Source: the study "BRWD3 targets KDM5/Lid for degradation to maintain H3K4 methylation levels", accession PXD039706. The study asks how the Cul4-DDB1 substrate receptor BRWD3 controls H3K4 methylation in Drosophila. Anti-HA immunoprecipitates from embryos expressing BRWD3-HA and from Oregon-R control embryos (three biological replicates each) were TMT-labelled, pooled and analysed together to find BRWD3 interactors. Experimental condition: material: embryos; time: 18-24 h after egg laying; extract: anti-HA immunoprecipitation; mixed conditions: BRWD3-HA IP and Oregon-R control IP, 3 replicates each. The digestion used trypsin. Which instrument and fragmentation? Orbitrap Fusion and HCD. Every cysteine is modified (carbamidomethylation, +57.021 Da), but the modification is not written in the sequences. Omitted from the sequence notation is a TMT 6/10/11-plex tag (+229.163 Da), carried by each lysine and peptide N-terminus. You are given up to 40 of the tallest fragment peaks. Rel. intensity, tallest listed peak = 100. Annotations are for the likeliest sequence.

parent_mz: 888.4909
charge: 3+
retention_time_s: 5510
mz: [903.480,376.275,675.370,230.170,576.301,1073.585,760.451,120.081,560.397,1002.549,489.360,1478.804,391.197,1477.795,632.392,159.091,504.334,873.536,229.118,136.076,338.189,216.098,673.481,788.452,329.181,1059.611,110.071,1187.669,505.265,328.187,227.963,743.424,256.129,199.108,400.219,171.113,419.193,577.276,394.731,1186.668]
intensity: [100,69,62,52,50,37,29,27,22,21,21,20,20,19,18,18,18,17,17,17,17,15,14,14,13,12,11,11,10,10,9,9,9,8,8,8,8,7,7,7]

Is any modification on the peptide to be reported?
Modifications to report: none.

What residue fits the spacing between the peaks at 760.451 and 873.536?
Delta = 113.085; match: leucine or isoleucine (L/I) (residue mass 113.084).

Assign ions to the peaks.
- imm Y, 136.076
- imm W, 159.091
- internal AV, 171.113
- internal PT, 199.108
- internal LD, 229.118
- whole tag, 230.170
- internal PTG, 256.129
- internal VLD, 328.187
- y1, 376.275
- internal PTGY, 419.193
- y2, 504.334
- b3, 505.265
- b4, 576.301
- y3, 632.392
- b5, 675.370
- y4-17, 743.424
- y4, 760.451
- b6, 788.452
- y5, 873.536
- b7, 903.480
- b8, 1002.549
- y6, 1059.611
- b9, 1073.585
- b10, 1186.668
- y10, 1477.795
- y10 M+1, 1478.804

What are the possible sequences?
SGMAVLDVAIPTGYWIQQQK (confident)

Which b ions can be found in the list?
b3, b4, b5, b6, b7, b8, b9 and b10.

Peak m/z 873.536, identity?
m/z 873.536, ion y5, the last 5 residues (IQQQK), charge 1+.

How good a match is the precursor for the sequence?
Against the calculated m/z of 888.4926, the error is -1.9 ppm.

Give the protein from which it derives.
LD23292p (Mcr, Q9VLT3), residues 1607 to 1626.